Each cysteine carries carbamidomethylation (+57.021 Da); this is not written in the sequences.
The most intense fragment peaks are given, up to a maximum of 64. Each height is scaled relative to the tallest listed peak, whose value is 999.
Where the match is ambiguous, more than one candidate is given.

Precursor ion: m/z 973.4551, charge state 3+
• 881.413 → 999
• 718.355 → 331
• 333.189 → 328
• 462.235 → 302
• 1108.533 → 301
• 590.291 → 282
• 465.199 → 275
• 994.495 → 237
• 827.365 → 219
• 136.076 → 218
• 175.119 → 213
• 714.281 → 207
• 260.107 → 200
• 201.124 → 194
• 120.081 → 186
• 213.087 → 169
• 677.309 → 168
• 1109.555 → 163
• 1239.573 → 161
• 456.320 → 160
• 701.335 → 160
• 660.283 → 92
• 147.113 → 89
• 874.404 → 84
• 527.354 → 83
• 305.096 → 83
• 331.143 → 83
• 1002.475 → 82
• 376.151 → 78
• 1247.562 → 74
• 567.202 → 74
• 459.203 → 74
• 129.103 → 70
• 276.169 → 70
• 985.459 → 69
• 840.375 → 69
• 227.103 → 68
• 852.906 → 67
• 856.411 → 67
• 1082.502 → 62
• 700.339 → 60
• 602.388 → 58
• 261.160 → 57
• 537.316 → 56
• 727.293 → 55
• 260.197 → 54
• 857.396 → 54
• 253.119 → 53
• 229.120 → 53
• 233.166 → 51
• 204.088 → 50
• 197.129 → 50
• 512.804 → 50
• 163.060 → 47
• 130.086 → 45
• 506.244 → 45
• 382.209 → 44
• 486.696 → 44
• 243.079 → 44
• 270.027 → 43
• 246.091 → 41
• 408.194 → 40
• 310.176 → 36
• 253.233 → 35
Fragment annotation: y1 +R (175.119), y2 +T (276.169), y3 +G (333.189), y4 +E (462.235), y5 +Q (590.291), y6 +Q (718.355), y7 +Y (881.413), y8 +I (994.495), y9 +N (1108.533), y10 +M (1239.573), b2 +MQ (260.107), b3 +A (331.143), b4 +Q (459.203), b6 +SN (660.283), b8 +TI (874.404), b9 +Q (1002.475), b12 +GGM (1247.562), y6-H2O (700.339), y6-NH3 (701.335), b2-NH3 (243.079), b8-H2O (856.411), b8-NH3 (857.396), b9-NH3 (985.459), internal-MN (246.091), internal-FMNI (506.244), imm(F) (120.081), imm(Y) (136.076)
Top hit: MQAQSNTIQGGMIGNFMNIYQQEGTR selected as M+1 - 0.90
Calculated mass: 2916.3317 Da
Matched intensity: 60%
Cleavages seen: 17 of 25
Organism: Homo sapiens

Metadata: Material from Homo sapiens was analysed. Digest: trypsin. Tandem mass spectra were obtained by HCD.